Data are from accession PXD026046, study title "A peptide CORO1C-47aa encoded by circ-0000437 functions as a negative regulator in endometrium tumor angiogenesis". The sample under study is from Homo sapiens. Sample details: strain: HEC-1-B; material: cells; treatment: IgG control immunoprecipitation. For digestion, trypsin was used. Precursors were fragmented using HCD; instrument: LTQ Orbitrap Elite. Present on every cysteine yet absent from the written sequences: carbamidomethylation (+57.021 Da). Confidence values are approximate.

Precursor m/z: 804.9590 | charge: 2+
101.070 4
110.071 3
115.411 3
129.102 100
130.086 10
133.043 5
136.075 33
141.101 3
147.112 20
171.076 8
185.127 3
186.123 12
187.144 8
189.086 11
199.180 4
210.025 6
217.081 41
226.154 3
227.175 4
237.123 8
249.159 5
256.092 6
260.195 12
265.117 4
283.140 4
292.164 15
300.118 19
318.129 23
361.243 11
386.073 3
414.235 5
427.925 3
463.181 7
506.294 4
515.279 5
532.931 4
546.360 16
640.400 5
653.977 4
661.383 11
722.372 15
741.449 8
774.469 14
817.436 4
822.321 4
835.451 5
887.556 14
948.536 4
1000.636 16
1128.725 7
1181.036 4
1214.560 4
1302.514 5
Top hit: TDTYKLILN[Deamidated]GKTLK
Probability correct: 0.99
Also possible: nothing close
Molecular formula: C73H125N17O23; Calculated mass: 1607.9134 Da; Matched intensity: 80%; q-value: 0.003; From protein: Immunoglobulin G-binding protein G (spg, P06654); Taxon: Streptococcus sp.; Order not fixed by the main ion series: T1-D2, G10-K11
Fragment matches: 129.102 is y1-H2O, 130.086 is y1-NH3, 136.075 is immonium Y, 147.112 is y1, 186.123 is GK internal, 189.086 is a2, 199.180 is LI-CO internal, 217.081 is b2, 227.175 is LI internal, 237.123 is TY-CO internal, 260.195 is y2, 265.117 is TY internal, 292.164 is YK internal, 300.118 is b3-H2O, 318.129 is b3, 361.243 is y3, 414.235 is LN[Deamidated]GK internal, 463.181 is b4-H2O, 506.294 is TYKL internal, 546.360 is y5, 661.383 is y6, 722.372 is b6, 774.469 is y7, 817.436 is b7-H2O, 835.451 is b7, 887.556 is y8, 948.536 is b8, 1000.636 is y9, 1128.725 is y10